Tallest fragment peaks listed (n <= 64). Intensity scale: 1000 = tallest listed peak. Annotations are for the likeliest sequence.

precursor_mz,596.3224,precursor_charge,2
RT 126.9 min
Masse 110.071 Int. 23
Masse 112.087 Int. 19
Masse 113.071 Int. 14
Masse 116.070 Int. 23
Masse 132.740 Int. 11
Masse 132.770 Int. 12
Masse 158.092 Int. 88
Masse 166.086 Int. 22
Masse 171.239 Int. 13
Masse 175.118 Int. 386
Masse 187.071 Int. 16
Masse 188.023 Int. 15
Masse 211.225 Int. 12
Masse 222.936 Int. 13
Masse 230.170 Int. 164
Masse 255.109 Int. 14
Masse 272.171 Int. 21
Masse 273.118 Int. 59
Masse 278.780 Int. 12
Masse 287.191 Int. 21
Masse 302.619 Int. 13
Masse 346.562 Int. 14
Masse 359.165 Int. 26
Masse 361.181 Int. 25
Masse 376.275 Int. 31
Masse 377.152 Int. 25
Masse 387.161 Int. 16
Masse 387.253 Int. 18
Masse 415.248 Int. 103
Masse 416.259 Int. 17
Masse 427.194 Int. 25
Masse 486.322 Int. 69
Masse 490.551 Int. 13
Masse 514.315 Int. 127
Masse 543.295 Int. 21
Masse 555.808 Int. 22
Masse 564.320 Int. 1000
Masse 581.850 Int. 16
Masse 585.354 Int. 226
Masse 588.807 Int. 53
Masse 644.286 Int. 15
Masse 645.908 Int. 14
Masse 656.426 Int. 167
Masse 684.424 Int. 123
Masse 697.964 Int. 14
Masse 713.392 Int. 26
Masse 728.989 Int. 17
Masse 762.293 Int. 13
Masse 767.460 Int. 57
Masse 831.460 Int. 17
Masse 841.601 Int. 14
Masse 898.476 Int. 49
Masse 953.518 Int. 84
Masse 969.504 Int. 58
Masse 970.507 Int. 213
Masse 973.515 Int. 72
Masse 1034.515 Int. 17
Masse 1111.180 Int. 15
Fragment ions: y1 +R 175.12 | y3 +AD 361.18 | b1 +(+229.16)-G 287.19 | b2 +Q 415.25 | b3 +V 514.32 | b4 +A 585.35 | b5 +V 684.42 | b6 +M(+15.99) 831.46 | y1-NH3 158.09 | y2-NH3 273.12 | y7-CH4SO 713.39 | b6-CH4SO 767.46 | b8-CH4SO 953.52 | a2 387.25 | a3 486.32 | a5 656.43 | precursor-CH4SO^2+ 564.32 | imm R-NH3 112.09 | cleaved tag 230.17
Interpretation: (+229.16)-GQVAVM(+15.99)ADR, firm
Modified residues: a TMT 6/10/11-plex tag on the N-terminus and oxidation on M6 | Molecular formula: C46[13C]4H87N14[15N]O16S | Theoretical neutral mass: 1190.6280 Da | Cleavages seen: 7 of 8 | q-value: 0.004 | Species: Chlamydomonas reinhardtii | Observed mass: 1190.630 Da | Order not shown by the fragments: A7-D8

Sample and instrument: The sample originates from Chlamydomonas reinhardtii. Sample conditions: method: TMT 6-plex, Q Exactive Plus. Proteolytic enzyme: trypsin. Fragmentation by HCD.